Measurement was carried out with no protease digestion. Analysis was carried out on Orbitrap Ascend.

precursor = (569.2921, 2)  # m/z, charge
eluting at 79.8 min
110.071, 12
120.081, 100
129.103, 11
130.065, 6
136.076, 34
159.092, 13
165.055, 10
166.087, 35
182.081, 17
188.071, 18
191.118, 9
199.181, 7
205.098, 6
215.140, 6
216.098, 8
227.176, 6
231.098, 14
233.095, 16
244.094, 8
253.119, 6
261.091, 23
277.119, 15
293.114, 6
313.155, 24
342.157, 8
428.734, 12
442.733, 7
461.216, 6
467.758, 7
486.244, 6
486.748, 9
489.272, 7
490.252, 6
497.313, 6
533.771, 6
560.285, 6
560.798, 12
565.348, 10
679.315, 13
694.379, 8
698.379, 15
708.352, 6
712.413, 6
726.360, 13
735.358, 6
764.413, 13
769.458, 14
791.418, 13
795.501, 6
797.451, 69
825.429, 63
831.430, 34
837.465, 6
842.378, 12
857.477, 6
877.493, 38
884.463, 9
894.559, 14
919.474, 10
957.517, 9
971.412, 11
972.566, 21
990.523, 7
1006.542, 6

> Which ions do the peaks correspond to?
166.087,y_1
313.155,y_2
764.413,y_6
877.493,y_7
1006.542,y_8
261.091,b_2
726.360,b_6
825.429,b_7
486.748,b_8²⁺
708.352,b_6-H2O
233.095,a_2
560.285,p-H2O²⁺
110.071,imm(H)
120.081,imm(F)

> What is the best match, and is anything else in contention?
1) MEIKSHVFF: 0.99

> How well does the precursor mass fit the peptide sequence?
That is an error of +0.7 ppm, since the calculated m/z is 569.2917.

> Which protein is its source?
Serine/threonine-protein kinase Sgk1 (SGK1, O00141), residues 347 to 355.

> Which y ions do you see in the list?
y1, y2, y6, y7 and y8.

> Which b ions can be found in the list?
b2, b6, b7 and b8.